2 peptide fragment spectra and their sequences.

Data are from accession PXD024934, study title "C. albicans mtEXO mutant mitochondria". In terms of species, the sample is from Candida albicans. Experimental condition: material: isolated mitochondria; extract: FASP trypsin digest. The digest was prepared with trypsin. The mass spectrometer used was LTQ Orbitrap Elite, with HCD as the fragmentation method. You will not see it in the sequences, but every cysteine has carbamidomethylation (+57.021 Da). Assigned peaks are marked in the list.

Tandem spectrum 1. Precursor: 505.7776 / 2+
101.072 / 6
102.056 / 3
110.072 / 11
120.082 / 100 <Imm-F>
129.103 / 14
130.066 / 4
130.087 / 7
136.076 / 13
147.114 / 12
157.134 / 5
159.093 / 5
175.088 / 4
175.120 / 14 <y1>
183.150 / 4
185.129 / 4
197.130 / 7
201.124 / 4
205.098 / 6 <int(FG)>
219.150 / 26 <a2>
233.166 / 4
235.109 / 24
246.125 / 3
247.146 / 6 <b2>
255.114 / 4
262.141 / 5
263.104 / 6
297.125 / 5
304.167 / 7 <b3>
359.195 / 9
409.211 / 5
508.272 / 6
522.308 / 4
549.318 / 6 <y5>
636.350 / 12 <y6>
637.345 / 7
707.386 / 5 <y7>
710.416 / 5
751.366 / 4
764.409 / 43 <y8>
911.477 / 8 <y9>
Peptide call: VFGASGFLGR
Conf.: 99%
Modified residues: none
Precursor mass error: +6.1 ppm
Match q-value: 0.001

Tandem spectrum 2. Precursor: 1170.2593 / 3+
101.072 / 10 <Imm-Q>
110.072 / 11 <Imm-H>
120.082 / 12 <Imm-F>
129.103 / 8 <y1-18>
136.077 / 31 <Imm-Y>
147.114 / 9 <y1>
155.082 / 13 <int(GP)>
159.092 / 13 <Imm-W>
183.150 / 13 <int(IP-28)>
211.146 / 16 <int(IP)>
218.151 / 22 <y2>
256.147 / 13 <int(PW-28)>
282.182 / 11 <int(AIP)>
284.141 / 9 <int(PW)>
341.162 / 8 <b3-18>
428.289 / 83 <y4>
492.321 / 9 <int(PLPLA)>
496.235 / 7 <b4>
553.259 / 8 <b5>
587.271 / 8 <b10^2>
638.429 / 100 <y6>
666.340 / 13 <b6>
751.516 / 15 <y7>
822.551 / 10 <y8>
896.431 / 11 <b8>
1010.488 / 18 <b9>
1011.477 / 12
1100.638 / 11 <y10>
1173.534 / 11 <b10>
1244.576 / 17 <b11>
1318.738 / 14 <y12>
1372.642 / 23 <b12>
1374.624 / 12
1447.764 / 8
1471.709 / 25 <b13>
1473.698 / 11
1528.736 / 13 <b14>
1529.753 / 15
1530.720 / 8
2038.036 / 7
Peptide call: NMIHGITENYAQVGPWSYQFADYAIPLPLAK at M+1
Conf.: 85%
Modified residues: none